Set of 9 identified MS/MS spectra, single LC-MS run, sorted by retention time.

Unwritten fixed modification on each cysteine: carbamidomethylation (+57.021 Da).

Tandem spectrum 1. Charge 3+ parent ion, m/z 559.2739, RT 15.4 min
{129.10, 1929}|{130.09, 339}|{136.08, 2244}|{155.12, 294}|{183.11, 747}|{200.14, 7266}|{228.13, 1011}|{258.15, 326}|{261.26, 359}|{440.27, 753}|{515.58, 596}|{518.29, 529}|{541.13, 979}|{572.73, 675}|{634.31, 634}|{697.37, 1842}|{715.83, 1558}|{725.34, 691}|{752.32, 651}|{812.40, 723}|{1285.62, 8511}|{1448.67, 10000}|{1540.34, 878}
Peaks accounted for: y1-H2O = 129.10 | y1-NH3 = 130.09 | immonium Y = 136.08 | a2 = 200.14 | b2 = 228.13 | int(EK) = 258.15 | y3 = 440.27 | y10-H2O++ = 634.31 | y5 = 697.37 | y11-H2O++ = 715.83 | y6 = 812.40 | y10 = 1285.62 | y11 = 1448.67
Putative peptide: NLYSEKEDQEHRK
P(correct): 90%
Modifications: none | Formula: C70H110N22O26 | Error: +2.2 ppm | Precursor neutral mass: 1674.800 Da | Order not fixed by the main ion series: N1-L2, S4-E7, Q9-E10, H11-K13

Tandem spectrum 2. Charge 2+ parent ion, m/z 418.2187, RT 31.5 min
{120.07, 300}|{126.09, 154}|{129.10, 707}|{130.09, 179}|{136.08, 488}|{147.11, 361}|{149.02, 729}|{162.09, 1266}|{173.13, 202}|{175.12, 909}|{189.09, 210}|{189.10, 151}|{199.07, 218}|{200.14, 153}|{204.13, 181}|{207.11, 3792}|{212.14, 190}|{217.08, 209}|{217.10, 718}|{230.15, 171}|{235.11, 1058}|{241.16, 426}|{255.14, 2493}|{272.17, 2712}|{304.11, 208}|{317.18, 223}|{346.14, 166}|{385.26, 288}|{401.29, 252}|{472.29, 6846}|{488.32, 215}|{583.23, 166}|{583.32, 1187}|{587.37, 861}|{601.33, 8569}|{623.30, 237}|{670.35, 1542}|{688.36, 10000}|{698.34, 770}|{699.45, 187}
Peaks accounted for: y1 = 175.12 | a2 = 207.11 | b2-H2O = 217.10 | b2 = 235.11 | y2-NH3 = 255.14 | y2 = 272.17 | int(SES) = 304.11 | b3-H2O = 346.14 | y3 = 385.26 | y4 = 472.29 | y5-H2O = 583.32 | y5 = 601.33 | y6-H2O = 670.35 | y6 = 688.36
Putative peptide: FSESIPR
P(correct): 99%
Modifications: none | Formula: C37H58N10O12 | Error: -0.9 ppm | Precursor neutral mass: 834.423 Da | Order not fixed by the main ion series: none

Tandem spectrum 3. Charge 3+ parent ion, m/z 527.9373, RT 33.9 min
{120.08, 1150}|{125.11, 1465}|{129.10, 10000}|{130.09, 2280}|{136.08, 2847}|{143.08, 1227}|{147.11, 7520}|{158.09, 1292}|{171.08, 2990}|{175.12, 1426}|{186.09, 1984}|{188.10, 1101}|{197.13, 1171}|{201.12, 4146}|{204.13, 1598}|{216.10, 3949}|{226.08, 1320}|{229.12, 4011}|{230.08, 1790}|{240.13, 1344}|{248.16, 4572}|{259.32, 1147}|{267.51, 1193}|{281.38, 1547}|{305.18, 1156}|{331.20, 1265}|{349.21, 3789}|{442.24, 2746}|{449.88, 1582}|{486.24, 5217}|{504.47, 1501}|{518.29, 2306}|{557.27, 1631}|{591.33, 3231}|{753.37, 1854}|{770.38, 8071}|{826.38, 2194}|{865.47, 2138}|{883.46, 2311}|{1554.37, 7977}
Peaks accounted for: y1-H2O = 129.10 | y1-NH3 = 130.09 | y1 = 147.11 | a2 = 188.10 | b2 = 216.10 | y2 = 248.16 | y3 = 305.18 | y4 = 442.24 | y5 = 557.27 | y7 = 770.38 | y8 = 883.46
Putative peptide: NTNAANLLNVDHGTK
P(correct): 99%
Modifications: none | Formula: C65H108N22O24 | Error: -0.4 ppm | Precursor neutral mass: 1580.790 Da | Order not fixed by the main ion series: N1-T2, N3-L7, N9-V10

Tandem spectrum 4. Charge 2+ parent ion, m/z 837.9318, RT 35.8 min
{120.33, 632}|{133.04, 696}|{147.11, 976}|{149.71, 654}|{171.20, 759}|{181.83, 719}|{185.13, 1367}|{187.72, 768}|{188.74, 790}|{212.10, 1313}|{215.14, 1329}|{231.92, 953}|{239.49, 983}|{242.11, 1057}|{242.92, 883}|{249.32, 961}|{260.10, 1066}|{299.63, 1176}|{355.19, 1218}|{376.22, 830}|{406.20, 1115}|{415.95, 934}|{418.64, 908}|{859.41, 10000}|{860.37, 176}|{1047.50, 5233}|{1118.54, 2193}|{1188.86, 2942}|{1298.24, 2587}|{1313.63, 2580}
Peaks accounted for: y1 = 147.11 | b2 = 185.13 | int(LT) = 215.14 | y3 = 376.22 | y7 = 859.41 | y9 = 1047.50 | y10 = 1118.54
Putative peptide: IALTSAASTPEQETQK
P(correct): 90%
Modifications: none | Formula: C70H119N19O28 | Error: +1.1 ppm | Precursor neutral mass: 1673.849 Da | Order not fixed by the main ion series: I1-A2, L3-A6, S8-T9, P10-E13, T14-Q15

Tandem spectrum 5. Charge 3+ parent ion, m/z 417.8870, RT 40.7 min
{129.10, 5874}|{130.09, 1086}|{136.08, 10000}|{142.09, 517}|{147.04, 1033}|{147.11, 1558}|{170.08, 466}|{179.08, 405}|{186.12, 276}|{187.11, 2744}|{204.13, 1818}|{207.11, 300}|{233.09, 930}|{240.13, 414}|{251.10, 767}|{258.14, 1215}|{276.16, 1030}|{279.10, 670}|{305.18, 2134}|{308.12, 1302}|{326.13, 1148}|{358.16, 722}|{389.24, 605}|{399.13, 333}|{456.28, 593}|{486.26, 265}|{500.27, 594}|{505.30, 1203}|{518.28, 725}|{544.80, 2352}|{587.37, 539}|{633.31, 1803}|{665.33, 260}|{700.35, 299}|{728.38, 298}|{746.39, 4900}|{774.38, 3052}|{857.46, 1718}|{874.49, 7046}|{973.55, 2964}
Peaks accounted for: y1-H2O = 129.10 | y1-NH3 = 130.09 | immonium Y = 136.08 | y1 = 147.11 | a2 = 251.10 | y2-H2O = 258.14 | y2 = 276.16 | b2 = 279.10 | int(LDE) = 358.16 | y3 = 389.24 | int(DVKL) = 456.28 | int(KLDE) = 486.26 | y4-H2O = 500.27 | y4 = 518.28 | y9++ = 544.80 | y5 = 633.31 | y6-H2O = 728.38 | y6 = 746.39 | y7-NH3 = 857.46 | y7 = 874.49 | y8 = 973.55
Putative peptide: YDVKLDEIEK
P(correct): 99%
Modifications: none | Formula: C56H90N12O20 | Error: -0.2 ppm | Precursor neutral mass: 1250.639 Da | Order not fixed by the main ion series: none

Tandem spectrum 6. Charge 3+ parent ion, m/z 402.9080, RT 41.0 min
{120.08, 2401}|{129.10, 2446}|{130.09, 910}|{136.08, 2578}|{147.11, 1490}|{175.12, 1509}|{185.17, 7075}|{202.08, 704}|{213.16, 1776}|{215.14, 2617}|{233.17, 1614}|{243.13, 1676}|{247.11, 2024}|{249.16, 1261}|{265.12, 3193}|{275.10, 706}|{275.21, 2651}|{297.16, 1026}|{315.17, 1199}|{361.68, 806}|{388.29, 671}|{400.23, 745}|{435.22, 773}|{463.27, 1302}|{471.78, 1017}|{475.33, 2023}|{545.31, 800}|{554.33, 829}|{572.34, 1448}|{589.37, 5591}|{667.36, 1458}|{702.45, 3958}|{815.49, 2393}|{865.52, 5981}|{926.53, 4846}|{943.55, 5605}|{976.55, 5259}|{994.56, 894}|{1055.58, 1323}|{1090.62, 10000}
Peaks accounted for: y1-H2O = 129.10 | y1-NH3 = 130.09 | immonium Y = 136.08 | y1 = 147.11 | a2 = 185.17 | int(NS) = 202.08 | b2 = 213.16 | int(LE-CO) = 215.14 | int(LE) = 243.13 | y2 = 275.21 | int(LNS-H2O) = 297.16 | int(LNS) = 315.17 | y3 = 388.29 | y4 = 475.33 | y9++ = 554.33 | y5-NH3 = 572.34 | y5 = 589.37 | y6 = 702.45 | y7 = 865.52 | y8-H2O = 976.55 | y8 = 994.56 | y9-NH3 = 1090.62
Putative peptide: VLEYLNSIKK
P(correct): 99%
Modifications: none | Formula: C56H95N13O16 | Error: +0.2 ppm | Precursor neutral mass: 1205.702 Da | Order not fixed by the main ion series: none

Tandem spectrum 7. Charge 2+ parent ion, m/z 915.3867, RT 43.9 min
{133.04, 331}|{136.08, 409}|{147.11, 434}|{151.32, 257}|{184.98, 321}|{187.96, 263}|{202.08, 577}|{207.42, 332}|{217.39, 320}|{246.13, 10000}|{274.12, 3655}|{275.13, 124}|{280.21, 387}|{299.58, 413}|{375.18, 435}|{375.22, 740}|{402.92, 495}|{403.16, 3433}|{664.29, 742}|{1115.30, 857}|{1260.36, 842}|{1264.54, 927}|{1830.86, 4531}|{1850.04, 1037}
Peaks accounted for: a1 = 133.04 | immonium Y = 136.08 | y1 = 147.11 | int(SN) = 202.08 | a2 = 246.13 | b2 = 274.12 | a3 = 375.18 | y3 = 375.22 | b3 = 403.16 | y5 = 664.29 | y11 = 1264.54
Putative peptide: CIEYNGSNDLCEVEK
P(correct): 90%
Modifications: only the fixed ones | Formula: C74H116N20O30S2 | Error: -1.0 ppm | Precursor neutral mass: 1828.759 Da | Order not fixed by the main ion series: C1-I2, N5-L10, C11-E12, V13-E14

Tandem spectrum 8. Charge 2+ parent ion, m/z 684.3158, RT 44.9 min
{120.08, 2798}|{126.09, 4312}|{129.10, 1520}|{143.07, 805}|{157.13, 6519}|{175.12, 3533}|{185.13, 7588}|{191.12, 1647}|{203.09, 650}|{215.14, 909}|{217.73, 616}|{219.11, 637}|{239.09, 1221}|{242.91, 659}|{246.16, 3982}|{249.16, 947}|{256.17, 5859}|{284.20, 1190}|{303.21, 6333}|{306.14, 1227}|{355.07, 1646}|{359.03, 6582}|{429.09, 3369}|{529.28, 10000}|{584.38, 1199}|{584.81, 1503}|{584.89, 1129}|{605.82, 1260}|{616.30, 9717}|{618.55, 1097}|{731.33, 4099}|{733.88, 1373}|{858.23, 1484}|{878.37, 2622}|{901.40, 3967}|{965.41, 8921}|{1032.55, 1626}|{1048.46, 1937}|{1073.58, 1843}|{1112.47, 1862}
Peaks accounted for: immonium F = 120.08 | a2 = 157.13 | y1 = 175.12 | b2 = 185.13 | int(AF-CO) = 191.12 | int(AF) = 219.11 | y2 = 246.16 | b3 = 256.17 | int(AFS) = 306.14 | y5 = 529.28 | y6 = 616.30 | y7 = 731.33 | y8 = 878.37 | y9-CH4SO = 901.40 | y9 = 965.41 | y10 = 1112.47
Putative peptide: AIAFSM[Oxidation]DSPGEAR
P(correct): 99%
Modifications: oxidation on M6 | Formula: C57H90N16O21S | Error: -1.2 ppm | Precursor neutral mass: 1366.617 Da | Order not fixed by the main ion series: A1-I2, P9-E11

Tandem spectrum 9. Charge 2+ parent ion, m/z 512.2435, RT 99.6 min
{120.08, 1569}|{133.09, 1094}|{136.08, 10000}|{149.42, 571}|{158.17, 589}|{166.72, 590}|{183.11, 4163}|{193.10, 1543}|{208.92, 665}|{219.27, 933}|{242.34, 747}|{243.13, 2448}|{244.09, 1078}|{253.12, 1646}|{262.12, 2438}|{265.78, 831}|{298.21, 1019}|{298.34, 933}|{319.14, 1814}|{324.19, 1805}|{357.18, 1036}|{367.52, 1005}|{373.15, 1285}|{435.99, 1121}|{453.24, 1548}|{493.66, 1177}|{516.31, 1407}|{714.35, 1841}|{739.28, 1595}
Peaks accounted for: immonium F = 120.08 | immonium Y = 136.08 | a2 = 183.11 | b2-H2O = 193.10 | int(LE) = 243.13 | int(EN) = 244.09 | y2 = 253.12 | int(NF) = 262.12 | int(NFG) = 319.14 | b3 = 324.19 | int(LEN) = 357.18 | b4 = 453.24 | b6 = 714.35
Putative peptide: [Gln->pyro-Glu]-QVLENFGYA
P(correct): 95%
Modifications: cyclisation to pyroglutamate on the N-terminus | Formula: C48H66N10O15 | Error: +1.5 ppm | Precursor neutral mass: 1022.472 Da | Order not fixed by the main ion series: Q1-L3, N5-F6, Y8-A9

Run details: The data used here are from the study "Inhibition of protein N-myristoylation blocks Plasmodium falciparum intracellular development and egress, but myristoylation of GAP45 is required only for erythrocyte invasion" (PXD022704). Sample species: Plasmodium falciparum 3D7. The study tests how inhibiting N-myristoyltransferase with IMP-1002 during schizogony affects protein myristoylation in synchronized blood-stage Plasmodium falciparum. Parasites were metabolically labelled with the myristic acid analogue YnMyr for 11 hours (34 to 45 hours post-invasion) in the presence of IMP-1002 or DMSO. Labelled proteins were click-tagged, enriched on neutravidin and quantified label-free, with 3 biological replicates each injected 3 times. Experimental condition: strain: 3D7; material: schizont-stage parasites (saponin-lysed infected erythrocytes); treatment: vehicle (DMSO); time: 11 hours labelling, 34 to 45 hours post-invasion; medium: RPMI 1640 with Albumax II; extract: YnMyr-labelled proteins, neutravidin enriched. The peptides come from proteins digested with trypsin. Acquisition instrument: Q Exactive.